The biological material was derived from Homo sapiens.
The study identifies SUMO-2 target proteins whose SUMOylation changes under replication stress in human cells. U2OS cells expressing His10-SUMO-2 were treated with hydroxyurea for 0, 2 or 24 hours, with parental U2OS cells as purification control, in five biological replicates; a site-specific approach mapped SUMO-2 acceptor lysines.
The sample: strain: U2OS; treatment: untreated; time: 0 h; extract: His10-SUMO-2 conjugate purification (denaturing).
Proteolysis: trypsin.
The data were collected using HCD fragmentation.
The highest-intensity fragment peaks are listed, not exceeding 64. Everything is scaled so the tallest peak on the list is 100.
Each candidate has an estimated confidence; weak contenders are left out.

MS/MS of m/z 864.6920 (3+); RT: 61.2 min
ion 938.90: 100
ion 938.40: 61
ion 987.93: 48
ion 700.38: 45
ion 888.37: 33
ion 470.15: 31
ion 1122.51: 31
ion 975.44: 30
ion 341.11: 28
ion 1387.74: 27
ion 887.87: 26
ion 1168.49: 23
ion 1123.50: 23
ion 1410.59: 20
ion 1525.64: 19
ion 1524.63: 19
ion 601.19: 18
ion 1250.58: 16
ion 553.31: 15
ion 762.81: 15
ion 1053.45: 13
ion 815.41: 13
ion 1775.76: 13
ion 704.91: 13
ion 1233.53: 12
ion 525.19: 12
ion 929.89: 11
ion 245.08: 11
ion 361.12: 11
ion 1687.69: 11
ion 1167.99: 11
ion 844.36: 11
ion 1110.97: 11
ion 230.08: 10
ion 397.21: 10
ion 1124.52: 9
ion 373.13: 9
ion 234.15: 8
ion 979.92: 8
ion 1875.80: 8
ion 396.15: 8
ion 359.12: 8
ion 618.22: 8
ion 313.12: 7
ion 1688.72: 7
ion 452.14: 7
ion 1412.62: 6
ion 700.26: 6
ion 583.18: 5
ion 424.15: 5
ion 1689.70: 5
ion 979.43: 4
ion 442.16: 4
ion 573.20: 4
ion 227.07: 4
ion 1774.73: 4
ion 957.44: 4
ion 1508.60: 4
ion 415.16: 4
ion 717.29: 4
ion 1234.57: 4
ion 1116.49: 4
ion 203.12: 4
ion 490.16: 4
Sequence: GAEDNMVTSYNC(+57.02)QFC(+57.02)DFRYSK
Confidence: 99%
Molecular formula: C109H158N30O38S3
Theoretical neutral mass: 2591.0515 Da
Mass error: +1.0 ppm
Cleavages seen: 17 of 20
Protein: Zinc finger transcription factor Trps1 (TRPS1, Q9UHF7)
Neutral mass: 2591.054 Da
Explained peaks: int. ED-H2O (227.07); int. DN (230.08); y2 (234.15); int. ED (245.08); int. EDN-H2O (341.11); int. EDN (359.12); int. DNM (361.12); b4 (373.13); y3 (397.21); b5-NH3 (470.15); int. EDNM (490.16); y4 (553.31); b6-NH3 (601.19); b6 (618.22); b7-NH3 (700.26); y5 (700.38); b7 (717.29); y11^2 (762.81); y6 (815.41); y12^2 (844.36); y13^2 (887.87); y13^2 iso1 (888.37); y14-NH3^2 (929.89); y14^2 (938.40); y14^2 iso1 (938.90); y7-H2O (957.44); y7 (975.44); y15-NH3^2 (979.43); y15-NH3^2 iso1 (979.92); y15^2 (987.93); y16^2 (1053.45); y8 (1122.51); y18^2 (1167.99); y18^2 iso1 (1168.49); y9-NH3 (1233.53); y9 (1250.58); y10 (1410.59); y11 (1524.63); y11 iso1 (1525.64); y12 (1687.69); y13 (1774.73); y14 (1875.80)